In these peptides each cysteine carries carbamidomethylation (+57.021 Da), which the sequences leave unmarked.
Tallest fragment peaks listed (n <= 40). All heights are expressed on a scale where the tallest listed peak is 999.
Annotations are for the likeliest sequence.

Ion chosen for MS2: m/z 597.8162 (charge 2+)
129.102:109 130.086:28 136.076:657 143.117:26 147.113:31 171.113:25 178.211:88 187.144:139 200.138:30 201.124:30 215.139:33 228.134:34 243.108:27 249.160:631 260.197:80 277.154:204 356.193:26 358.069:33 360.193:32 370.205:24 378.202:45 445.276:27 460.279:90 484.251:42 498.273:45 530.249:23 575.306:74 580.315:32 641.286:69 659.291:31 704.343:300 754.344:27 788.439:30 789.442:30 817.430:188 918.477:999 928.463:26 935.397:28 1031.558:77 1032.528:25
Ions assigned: 129.10 y1-18 | 130.09 y1-17 | 136.08 imm(Y) | 147.11 y1 | 187.14 LT-28 internal | 215.14 LT internal | 249.16 a2 | 260.20 y2 | 277.15 b2 | 360.19 b3-18 | 378.20 b3 | 460.28 y4 | 575.31 y5 | 704.34 y6 | 817.43 y7 | 918.48 y8 | 1031.56 y9
Sequence: YLTIEDAEIK
How sure: 0.99
PTMs: none; Formula: C54H87N11O19; Theoretical neutral mass: 1193.6180 Da; Mass error: -0.1 ppm; Bonds covered: 8 of 9; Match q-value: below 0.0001; Protein: von Willebrand factor A domain-containing protein 8 (LOC113501696, A0A7E5WDE9); Species: Trichoplusia ni; Residues whose order the peaks leave open: A7-E8

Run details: The study's record names Spodoptera frugiperda and Trichoplusia ni. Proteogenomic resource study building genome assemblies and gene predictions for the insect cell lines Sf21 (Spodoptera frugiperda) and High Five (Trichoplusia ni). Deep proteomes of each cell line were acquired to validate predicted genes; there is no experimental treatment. Sample details: strain: High Five; material: cells; extract: tryptic peptides, high pH reversed-phase prefractionated; method: MaxQuant Andromeda peak list, HCD FTMS. Digestion: trypsin. These are deconvoluted peaks, so an ion of higher charge, the precursor included, can appear at its 1+ m/z.